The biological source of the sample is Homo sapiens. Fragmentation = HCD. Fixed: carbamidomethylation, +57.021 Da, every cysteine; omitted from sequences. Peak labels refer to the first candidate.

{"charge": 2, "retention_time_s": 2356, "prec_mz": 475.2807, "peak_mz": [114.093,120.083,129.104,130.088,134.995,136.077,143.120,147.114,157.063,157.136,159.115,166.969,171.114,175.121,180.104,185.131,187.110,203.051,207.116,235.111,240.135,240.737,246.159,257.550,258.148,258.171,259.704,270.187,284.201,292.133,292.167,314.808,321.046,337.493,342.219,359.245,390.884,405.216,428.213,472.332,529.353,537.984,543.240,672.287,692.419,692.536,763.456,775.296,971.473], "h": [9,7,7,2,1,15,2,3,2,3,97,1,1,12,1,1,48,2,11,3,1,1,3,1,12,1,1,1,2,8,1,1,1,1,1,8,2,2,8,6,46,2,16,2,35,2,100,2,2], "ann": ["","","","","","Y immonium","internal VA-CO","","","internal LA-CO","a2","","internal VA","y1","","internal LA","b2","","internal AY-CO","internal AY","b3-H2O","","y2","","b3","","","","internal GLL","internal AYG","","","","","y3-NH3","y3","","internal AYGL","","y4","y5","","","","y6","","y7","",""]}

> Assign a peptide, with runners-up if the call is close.
1. SVAYGLLAR [firm, 99%]

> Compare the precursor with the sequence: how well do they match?
The computed m/z is 475.2769; the error is therefore +8.0 ppm.

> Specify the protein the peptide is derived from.
Glutaryl-CoA dehydrogenase, mitochondrial (GCDH, Q92947), residues 120 to 128.

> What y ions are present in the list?
y1, y2, y3, y4, y5, y6 and y7.